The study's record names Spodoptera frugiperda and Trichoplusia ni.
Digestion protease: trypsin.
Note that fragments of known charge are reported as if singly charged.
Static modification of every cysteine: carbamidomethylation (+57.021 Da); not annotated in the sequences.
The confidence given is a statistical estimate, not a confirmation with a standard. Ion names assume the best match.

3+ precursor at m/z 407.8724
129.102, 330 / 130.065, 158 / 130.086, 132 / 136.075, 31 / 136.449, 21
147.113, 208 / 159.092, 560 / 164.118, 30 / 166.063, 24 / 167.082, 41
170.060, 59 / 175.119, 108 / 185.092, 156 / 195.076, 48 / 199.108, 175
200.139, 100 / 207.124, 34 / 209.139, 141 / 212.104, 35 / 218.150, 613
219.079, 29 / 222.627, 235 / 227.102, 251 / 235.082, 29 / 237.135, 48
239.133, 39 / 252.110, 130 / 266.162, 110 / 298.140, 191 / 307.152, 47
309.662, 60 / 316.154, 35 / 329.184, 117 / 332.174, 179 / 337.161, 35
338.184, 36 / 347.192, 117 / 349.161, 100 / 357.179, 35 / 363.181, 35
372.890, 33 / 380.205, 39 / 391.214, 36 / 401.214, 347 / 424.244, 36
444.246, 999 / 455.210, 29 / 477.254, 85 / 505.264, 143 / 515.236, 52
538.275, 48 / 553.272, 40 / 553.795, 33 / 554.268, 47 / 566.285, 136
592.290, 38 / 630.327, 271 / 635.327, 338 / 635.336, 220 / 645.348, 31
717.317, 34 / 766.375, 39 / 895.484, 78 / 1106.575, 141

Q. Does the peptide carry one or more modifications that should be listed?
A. Negative.

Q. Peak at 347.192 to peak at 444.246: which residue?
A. Here the gap is 97.054, a match for proline (P) with its residue mass of 97.053.

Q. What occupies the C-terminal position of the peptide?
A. Lysine, K.

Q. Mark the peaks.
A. 147.113 y1+; 218.150 y2+; 347.192 y3+; 444.246 y4+; 222.627 y4++; 630.327 y5+; 895.484 y7+; 505.264 y8++; 1106.575 y9+; 553.795 y9++; 592.290 b5+; 129.102 y1-H2O+; 130.086 y1-NH3+; 200.139 y2-H2O+; 329.184 y3-H2O+; 307.152 y5-NH3++; 195.076 b2-H2O+; 185.092 a2+; 199.108 internal PE-CO; 212.104 internal PN; 227.102 internal PE; 252.110 internal NH; 266.162 internal HK; 298.140 internal PEA; 349.161 internal PNH; 380.205 internal NHK; 566.285 internal NHKW; 159.092 immonium W

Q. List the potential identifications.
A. DPNHKWPEAK - secure, 99%

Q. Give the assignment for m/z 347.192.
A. The annotation at m/z 347.192 is y3+, which stands for the last 3 residues (EAK), charge 1+.